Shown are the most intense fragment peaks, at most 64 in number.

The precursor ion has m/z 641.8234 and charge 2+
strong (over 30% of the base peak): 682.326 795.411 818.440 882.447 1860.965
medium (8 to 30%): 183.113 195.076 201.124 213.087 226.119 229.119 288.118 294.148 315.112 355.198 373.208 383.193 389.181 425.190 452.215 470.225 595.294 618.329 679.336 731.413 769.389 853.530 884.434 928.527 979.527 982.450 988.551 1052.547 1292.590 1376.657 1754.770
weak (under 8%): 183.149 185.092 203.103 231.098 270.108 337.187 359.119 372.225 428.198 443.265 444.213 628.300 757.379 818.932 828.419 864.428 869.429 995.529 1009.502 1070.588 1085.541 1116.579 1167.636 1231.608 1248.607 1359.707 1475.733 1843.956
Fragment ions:
294.148,y2
425.190,y3
595.294,y5
682.326,y6
795.411,y7
882.447,y8
995.529,y9
1052.547,y10
231.098,b2
288.118,b3
618.329,y6-CH4SO
731.413,y7-CH4SO
818.440,y8-CH4SO
864.428,y8-H2O
988.551,y10-CH4SO
213.087,b2-H2O
270.108,b3-H2O
383.193,b4-H2O
470.225,b5-H2O
203.103,a2
ID: ETGLSLSGLMM[Oxidation]K (95%); else ETGLSLSGLM[Oxidation]MK (5%)
Same sequence; the site is what is uncertain.
Calculated monoisotopic mass: 1281.6309 Da; Precursor mass error: +1.1 ppm; Matched intensity: 44%; Bonds covered: 8 of 11; Precursor neutral mass: 1281.632 Da

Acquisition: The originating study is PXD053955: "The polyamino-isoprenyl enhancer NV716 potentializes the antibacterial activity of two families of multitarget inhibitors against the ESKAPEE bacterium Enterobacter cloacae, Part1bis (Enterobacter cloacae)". The sample was sourced from Enterobacter cloacae. Conditions of this sample: strain: ATCC 23355; material: cell lysate; extract: streptavidin enrichment of click-labelled proteins. The digest was prepared with trypsin. Instrument: Q Exactive Plus. The peak lists were processed by MaxQuant, which moves fragments of known charge to their 1+ m/z.